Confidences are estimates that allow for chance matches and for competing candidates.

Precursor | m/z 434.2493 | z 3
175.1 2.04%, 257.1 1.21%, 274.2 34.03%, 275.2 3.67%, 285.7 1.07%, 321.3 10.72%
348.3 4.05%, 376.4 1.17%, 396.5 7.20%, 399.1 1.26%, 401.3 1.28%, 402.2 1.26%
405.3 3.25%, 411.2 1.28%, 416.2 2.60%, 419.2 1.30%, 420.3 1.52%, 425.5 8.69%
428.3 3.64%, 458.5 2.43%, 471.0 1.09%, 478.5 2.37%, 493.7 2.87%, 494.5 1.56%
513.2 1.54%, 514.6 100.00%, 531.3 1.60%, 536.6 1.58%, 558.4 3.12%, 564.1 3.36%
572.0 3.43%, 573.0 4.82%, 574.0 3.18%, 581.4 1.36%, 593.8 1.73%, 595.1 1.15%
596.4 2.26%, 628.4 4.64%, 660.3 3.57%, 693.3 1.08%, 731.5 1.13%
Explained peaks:
175.1,y(1)
274.2,y(2)
348.3,b(4)^2
458.5,y(8)^2
514.6,b(7)^2
564.1,b(8)^2
Potential peptides:
  [TMT6plex]-RLVPGC[Carbamidomethyl]DVR 95%
Mods: a TMT 6/10/11-plex tag on the N-terminus and carbamidomethylation on C6
Precursor error: -1.8 ppm
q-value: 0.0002
From protein: Hexokinase-2 (HK2, P52789)
Residues: 433-441

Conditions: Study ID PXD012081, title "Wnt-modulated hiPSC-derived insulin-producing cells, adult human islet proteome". Source organism: Homo sapiens. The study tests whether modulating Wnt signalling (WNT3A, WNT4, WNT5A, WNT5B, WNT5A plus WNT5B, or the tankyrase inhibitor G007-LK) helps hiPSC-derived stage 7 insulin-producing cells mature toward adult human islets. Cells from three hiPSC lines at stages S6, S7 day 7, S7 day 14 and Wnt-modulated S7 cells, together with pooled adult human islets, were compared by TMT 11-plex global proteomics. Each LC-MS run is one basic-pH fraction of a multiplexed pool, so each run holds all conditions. Experimental condition: run type: fraction series; material: hiPSC-derived pancreatic endocrine cells and adult pancreatic islets (mixed in TMT pool); extract: basic pH reversed-phase peptide fraction. Digest: trypsin. Acquisition details: instrument Orbitrap Fusion, fragmentation CID. Low-resolution MS/MS; allow 0.5 m/z on fragment masses.